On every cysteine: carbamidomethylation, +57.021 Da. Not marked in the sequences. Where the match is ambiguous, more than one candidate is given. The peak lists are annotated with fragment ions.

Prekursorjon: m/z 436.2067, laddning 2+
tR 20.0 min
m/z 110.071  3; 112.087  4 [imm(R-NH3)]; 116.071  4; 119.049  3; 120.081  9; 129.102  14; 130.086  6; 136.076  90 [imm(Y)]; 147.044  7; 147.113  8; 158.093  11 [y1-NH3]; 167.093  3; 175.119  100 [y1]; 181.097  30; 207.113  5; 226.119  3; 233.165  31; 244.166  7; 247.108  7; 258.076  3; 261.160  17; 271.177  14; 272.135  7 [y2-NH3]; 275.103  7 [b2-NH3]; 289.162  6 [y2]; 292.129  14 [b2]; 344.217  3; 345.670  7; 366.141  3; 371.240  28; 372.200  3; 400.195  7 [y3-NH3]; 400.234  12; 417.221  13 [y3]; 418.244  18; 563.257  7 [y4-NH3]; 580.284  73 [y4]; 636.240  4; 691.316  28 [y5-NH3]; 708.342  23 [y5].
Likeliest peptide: YQYQNR (0.99)
Theoretical neutral mass: 870.3984 Da
Mass error: +0.5 ppm
Backbone bonds with an ion: 5 of 5
Protein match: Programmed cell death protein 10 (PDCD10, Q9BUL8)
Taxon: Homo sapiens
Observed mass: 870.399 Da
Residues the ladder does not order: none

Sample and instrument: Species: Homo sapiens. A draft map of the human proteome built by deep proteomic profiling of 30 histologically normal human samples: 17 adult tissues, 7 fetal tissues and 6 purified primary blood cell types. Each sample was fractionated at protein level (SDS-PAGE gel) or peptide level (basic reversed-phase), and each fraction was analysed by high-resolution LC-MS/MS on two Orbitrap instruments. The enzyme used for digestion was trypsin. The peptide ions were fragmented by HCD.